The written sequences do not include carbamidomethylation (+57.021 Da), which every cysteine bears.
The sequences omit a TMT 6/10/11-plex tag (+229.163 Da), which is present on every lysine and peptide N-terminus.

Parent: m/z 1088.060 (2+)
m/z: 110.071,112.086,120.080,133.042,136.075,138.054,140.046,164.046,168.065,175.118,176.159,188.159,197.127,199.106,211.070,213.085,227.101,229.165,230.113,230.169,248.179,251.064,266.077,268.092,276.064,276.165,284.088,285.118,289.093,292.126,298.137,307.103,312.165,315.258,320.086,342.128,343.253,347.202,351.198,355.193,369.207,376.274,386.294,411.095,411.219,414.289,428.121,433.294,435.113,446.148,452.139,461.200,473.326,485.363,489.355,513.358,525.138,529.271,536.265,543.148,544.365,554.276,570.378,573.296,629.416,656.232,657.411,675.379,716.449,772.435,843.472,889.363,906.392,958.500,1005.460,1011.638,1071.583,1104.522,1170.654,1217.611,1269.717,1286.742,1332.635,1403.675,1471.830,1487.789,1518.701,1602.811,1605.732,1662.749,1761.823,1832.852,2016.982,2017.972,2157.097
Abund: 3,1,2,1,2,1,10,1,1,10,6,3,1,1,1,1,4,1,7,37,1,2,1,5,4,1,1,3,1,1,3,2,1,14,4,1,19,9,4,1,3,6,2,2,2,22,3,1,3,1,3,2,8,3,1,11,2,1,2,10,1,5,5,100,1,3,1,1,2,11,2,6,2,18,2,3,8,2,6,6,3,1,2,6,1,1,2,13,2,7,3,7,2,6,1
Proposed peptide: IAVGSDADIVVW[Dioxidation]DPEATR
Probability: 90%
Competing matches: -
Theoretical neutral mass: 2174.1058 Da | Explained intensity: 70% | Organism: Nematostella vectensis | Neutral mass: 2174.105 Da | Residues the ladder does not order: P14-E15
Labelled peaks: [(175.118, "y1 +R"), (276.165, "y2 +T"), (347.202, "y3 +A"), (573.296, "y5 +PE"), (906.392, "y7 +W[Dioxidation]D"), (1005.460, "y8 +V"), (1104.522, "y9 +V"), (1217.611, "y10 +I"), (1332.635, "y11 +D"), (1403.675, "y12 +A"), (1518.701, "y13 +D"), (1605.732, "y14 +S"), (1662.749, "y15 +G"), (1761.823, "y16 +V"), (1832.852, "y17 +A"), (343.253, "b1 +I"), (414.289, "b2 +A"), (513.358, "b3 +V"), (570.378, "b4 +G"), (657.411, "b5 +S"), (772.435, "b6 +D"), (843.472, "b7 +A"), (958.500, "b8 +D"), (1071.583, "b9 +I"), (1170.654, "b10 +V"), (1269.717, "b11 +V"), (1487.789, "b12 +W[Dioxidation]"), (1602.811, "b13 +D"), (889.363, "y7-NH3"), (315.258, "a1"), (386.294, "a2"), (485.363, "a3"), (629.416, "a5"), (199.106, "int(PE-CO)"), (213.085, "int(DP)"), (227.101, "int(PE)"), (298.137, "int(PEA)"), (342.128, "int(DPE)"), (112.086, "imm. R-NH3"), (230.169, "cleaved tag")]

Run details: Sample source (organism): Nematostella vectensis. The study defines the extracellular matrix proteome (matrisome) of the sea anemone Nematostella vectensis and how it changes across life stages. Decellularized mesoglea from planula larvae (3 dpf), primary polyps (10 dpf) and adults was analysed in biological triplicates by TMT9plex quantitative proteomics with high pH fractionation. Recorded for this sample: material: decellularized mesoglea (extracellular matrix). Protease for the digest: trypsin. The data come from Q Exactive.